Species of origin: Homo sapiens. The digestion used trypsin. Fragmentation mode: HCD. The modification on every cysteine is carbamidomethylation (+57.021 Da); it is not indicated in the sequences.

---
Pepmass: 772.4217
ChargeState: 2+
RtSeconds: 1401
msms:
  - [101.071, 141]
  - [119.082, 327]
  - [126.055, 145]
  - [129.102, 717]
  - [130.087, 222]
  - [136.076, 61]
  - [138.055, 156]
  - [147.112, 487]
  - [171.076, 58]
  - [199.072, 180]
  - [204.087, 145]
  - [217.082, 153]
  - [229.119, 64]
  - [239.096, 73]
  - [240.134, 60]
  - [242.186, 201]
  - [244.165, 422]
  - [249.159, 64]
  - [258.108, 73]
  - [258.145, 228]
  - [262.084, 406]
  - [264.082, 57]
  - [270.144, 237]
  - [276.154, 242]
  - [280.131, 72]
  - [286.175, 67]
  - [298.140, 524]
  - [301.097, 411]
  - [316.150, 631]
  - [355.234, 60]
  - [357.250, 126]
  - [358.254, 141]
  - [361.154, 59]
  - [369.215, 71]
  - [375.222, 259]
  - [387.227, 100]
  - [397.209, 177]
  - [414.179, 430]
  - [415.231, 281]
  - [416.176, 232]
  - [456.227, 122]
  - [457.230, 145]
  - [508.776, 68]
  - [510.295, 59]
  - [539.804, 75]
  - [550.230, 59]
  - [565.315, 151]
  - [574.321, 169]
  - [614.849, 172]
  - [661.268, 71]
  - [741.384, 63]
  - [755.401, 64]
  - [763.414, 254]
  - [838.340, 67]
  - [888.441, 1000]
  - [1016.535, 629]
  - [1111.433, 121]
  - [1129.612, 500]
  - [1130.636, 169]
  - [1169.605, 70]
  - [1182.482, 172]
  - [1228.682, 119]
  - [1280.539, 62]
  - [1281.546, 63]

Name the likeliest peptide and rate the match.
ESVVLKGQEAQVEK (very strong)

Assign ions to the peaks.
y_1 147.11, y_2 276.15, y_3 375.22, y_5 574.32, y_8 888.44, y_9 1016.54, y_9++ 508.78, y_10 1129.61, y_10++ 565.32, y_11 1228.68, y_11++ 614.85, b_2 217.08, b_3 316.15, b_11 1169.61, y_1-H2O 129.10, y_1-NH3 130.09, y_2-H2O 258.15, b_2-H2O 199.07, b_3-H2O 298.14, b_4-H2O 397.21, b_5-H2O 510.30, precursor-H2O++ 763.41, internal VE 229.12, internal LK 242.19, internal QE 258.11, internal SVV 286.18, Q immonium 101.07

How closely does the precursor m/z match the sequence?
m/z (calc) = 772.4199; error = +2.3 ppm.

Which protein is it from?
Testis-expressed basic protein 1 (TSBP1, Q5SRN2), residues 402 to 415.

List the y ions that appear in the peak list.
y1, y2, y3, y5, y8, y9, y10 and y11.

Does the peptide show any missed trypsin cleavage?
The enzyme failed to cut after K6, giving a count of 1.